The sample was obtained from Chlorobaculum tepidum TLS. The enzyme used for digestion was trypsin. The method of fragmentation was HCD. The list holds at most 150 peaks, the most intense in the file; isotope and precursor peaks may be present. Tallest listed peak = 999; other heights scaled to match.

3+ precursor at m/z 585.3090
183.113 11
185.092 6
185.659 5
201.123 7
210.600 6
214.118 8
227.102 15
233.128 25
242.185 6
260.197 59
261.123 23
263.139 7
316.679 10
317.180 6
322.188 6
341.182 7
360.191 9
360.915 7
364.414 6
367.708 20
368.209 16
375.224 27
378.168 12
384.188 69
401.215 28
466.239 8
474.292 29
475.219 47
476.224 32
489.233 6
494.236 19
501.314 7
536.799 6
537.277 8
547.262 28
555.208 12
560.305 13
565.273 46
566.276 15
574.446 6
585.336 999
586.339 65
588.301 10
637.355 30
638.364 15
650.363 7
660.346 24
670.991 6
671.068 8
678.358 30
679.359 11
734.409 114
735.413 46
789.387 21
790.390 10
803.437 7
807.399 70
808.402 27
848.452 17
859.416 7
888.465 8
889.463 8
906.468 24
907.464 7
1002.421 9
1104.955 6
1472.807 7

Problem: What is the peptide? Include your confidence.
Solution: ENLHAIEVNPYVDLK
Chance of being right: 0.99

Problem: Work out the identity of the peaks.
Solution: 260.197 (y2), 375.224 (y3), 474.292 (y4), 637.355 (y5), 734.409 (y6), 367.708 (y6²⁺), 848.452 (y7), 494.236 (b4), 565.273 (b5), 678.358 (b6), 807.399 (b7), 906.468 (b8), 242.185 (y2-H2O), 547.262 (b5-H2O), 660.346 (b6-H2O), 789.387 (b7-H2O), 888.465 (b8-H2O), 466.239 (a4), 537.277 (a5), 650.363 (a6), 214.118 (internal-VN), 233.128 (internal-PY-CO), 261.123 (internal-PY), 263.139 (internal-YV), 322.188 (internal-LHA), 360.191 (internal-PYV), 378.168 (internal-YVD), 475.219 (internal-PYVD), 588.301 (internal-PYVDL), 368.209 (y6²⁺ M+1), 566.276 (b5 M+1), 638.364 (y5 M+1), 679.359 (b6 M+1), 735.413 (y6 M+1), 790.390 (b7-H2O M+1), 808.402 (b7 M+1), 889.463 (b8-H2O M+1), 907.464 (b8 M+1)

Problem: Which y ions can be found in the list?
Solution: y2, y3, y4, y5, y6 and y7.